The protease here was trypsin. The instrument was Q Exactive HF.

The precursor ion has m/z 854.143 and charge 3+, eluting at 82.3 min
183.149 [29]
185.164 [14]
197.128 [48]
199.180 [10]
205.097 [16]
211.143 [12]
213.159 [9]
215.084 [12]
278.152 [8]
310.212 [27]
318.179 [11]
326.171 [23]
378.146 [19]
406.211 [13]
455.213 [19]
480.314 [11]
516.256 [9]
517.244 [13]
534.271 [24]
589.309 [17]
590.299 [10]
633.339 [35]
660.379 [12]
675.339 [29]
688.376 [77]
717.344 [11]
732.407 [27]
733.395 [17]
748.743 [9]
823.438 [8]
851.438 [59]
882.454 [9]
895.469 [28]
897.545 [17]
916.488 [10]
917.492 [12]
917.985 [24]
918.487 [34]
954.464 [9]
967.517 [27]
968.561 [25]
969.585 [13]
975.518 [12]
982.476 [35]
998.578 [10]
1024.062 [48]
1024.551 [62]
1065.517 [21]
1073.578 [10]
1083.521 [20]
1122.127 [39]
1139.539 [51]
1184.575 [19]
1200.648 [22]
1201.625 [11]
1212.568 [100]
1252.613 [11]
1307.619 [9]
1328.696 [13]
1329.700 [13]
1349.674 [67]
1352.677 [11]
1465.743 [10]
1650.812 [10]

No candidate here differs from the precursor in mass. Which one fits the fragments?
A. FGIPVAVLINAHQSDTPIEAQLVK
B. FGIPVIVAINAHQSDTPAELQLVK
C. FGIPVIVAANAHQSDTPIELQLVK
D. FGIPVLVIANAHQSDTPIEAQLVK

B, which is FGIPVIVAINAHQSDTPAELQLVK. b and y ions matched in the spectrum: 13 for A, 16 for B, 9 for C and 14 for D.

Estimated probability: 0.99
Assigned peaks:
mz,ion
205.097,b2
310.212,internal IPV
318.179,b3
480.314,internal PVIVA
733.395,y13(2+)
823.438,b16-H2O(2+)
882.454,y16(2+)
897.545,y8
916.488,b18(2+)
917.985,y17(2+)
918.487,y17(2+) isotope
967.517,y18(2+)
998.578,y9
1024.062,y19(2+)
1073.578,y20(2+)
1122.127,y21(2+)
1200.648,y11
1328.696,y12
1329.700,y12 isotope
1465.743,y13
1650.812,y15
Probable second peptide in the scan: RGFEVVYMTEPIDEYVVQQMK [z=3] - y2 278.152, y3 406.211, y4 534.271, b5 589.309, y5 633.339, b6 688.376, y6 732.407, b7 851.438, y7 895.469, b8 982.476, b9 1083.521, y9 1139.539, b10 1212.568, y10 1252.613, y11 1349.674